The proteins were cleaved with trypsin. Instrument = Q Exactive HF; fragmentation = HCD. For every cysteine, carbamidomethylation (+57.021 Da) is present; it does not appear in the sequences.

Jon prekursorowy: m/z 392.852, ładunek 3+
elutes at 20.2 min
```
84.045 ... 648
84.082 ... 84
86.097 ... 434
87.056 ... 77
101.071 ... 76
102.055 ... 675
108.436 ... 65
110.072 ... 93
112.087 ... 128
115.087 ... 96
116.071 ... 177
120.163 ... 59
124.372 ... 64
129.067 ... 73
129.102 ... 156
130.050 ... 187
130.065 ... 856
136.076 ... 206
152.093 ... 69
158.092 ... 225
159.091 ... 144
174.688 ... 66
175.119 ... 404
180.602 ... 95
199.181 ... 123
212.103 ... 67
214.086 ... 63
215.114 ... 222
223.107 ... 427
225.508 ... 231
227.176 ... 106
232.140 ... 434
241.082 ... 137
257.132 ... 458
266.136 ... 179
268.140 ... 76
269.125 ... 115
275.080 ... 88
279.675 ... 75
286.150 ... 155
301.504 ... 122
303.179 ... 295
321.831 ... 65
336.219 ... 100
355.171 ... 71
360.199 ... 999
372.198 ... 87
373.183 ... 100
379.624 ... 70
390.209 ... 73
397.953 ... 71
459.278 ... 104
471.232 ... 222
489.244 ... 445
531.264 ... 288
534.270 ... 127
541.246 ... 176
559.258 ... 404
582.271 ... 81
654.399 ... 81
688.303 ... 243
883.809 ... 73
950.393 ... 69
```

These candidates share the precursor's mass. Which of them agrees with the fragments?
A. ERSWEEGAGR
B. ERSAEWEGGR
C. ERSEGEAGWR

(A)
Count the b and y ions that match: 11 for A, 4 for B and 5 for C.

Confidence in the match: high
Labelled peaks:
84.05	imm. E-H2O
101.07	int(GA-CO)
102.06	a(1)
112.09	imm. R-NH3
129.07	int(GA)
152.09	y(3) 2+
158.09	y(1)-NH3
159.09	imm. W
175.12	y(1)
180.60	y(4) 2+
215.11	y(2)-NH3
232.14	y(2)
268.14	b(2)-H2O
269.13	b(2)-NH3
286.15	b(2)
303.18	y(3)
355.17	b(3)-H2O
360.20	y(4)
373.18	b(3)
471.23	y(5)-H2O
489.24	y(5)
531.26	a(4)
541.25	b(4)-H2O
559.26	b(4)
688.30	b(5)